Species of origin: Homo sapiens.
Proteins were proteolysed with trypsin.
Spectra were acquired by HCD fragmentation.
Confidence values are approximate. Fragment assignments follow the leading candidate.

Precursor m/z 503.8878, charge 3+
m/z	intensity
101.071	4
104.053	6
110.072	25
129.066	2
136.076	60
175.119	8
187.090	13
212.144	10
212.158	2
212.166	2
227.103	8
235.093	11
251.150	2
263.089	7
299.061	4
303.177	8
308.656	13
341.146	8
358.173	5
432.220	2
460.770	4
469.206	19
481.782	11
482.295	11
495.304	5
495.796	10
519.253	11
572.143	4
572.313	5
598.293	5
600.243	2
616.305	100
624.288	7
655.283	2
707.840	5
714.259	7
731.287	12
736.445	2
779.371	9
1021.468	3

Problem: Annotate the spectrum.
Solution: y1 175.119, y2 303.177, y3 432.220, y4 519.253, y5 616.305, y5^2 308.656, y6 779.371, y8 1021.468, y10^2 624.288, b2 263.089, b6 731.287, y5-H2O 598.293, b6-NH3 714.259, a2 235.093, PE internal 227.103, PEN internal 341.146, PENQ internal 469.206, Q immonium 101.071, M immonium 104.053, Y immonium 136.076

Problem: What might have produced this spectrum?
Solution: MMPENQYPSEQR
Probability correct: 99%
Lower-ranked matches: nothing close

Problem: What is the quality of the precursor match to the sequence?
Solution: The calculated m/z comes out at 503.8869, for an error of +1.8 ppm.